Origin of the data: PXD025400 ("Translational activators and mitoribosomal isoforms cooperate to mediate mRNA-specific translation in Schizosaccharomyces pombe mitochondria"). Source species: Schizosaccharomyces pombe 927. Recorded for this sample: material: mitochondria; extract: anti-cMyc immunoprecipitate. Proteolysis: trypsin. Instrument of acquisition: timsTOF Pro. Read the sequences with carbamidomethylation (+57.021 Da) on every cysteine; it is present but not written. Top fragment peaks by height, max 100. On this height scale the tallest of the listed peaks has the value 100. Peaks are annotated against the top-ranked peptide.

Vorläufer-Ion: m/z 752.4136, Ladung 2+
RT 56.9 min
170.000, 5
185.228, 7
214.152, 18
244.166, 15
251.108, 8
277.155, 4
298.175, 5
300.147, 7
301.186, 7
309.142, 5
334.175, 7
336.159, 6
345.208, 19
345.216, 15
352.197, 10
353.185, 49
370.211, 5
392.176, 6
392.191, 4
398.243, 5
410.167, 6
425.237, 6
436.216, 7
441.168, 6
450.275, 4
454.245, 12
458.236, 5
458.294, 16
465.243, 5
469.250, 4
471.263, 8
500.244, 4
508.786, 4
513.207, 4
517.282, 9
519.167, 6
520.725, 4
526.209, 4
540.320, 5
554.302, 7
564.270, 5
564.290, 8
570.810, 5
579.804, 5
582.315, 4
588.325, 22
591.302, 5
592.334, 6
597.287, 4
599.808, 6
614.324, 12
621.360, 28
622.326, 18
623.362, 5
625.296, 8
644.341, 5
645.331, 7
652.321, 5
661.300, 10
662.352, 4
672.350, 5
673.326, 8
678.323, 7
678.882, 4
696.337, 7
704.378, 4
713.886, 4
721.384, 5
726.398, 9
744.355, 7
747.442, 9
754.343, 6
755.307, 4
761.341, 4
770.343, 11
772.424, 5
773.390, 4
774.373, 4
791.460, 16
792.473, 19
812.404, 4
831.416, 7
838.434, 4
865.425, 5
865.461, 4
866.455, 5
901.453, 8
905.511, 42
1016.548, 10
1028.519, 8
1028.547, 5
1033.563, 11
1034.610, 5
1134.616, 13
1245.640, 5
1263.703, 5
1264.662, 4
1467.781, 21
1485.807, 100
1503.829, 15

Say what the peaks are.
244.166 [y2+ +PK]; 345.216 [y3+ +T]; 458.294 [y4+ +I]; 621.360 [y5+ +Y]; 791.460 [y7+ +GL]; 905.511 [y8+ +N]; 1033.563 [y9+ +Q]; 517.282 [y9++]; 1134.616 [y10+ +T]; 370.211 [b3+ +QIQ]; 471.263 [b4+ +T]; 1016.548 [y9-NH3+]; 1245.640 [y11-NH3+]; 352.197 [b3-H2O+]; 353.185 [b3-NH3+]; 696.337 [b6-NH3+]; 865.461 [b8-H2O+]; 1028.519 [b9-H2O+]; 214.152 [a2+]; 334.175 [int. GLY]

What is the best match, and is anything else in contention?
QIQTQNGLYITPK
Assignment confidence: secure

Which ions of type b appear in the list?
b3 and b4.

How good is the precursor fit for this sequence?
The error is +2.2 ppm relative to the theoretical m/z of 752.4119.

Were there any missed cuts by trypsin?
None.

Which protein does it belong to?
Probable mitochondrial-processing peptidase subunit alpha (mas2, O94745), residues 429 to 441.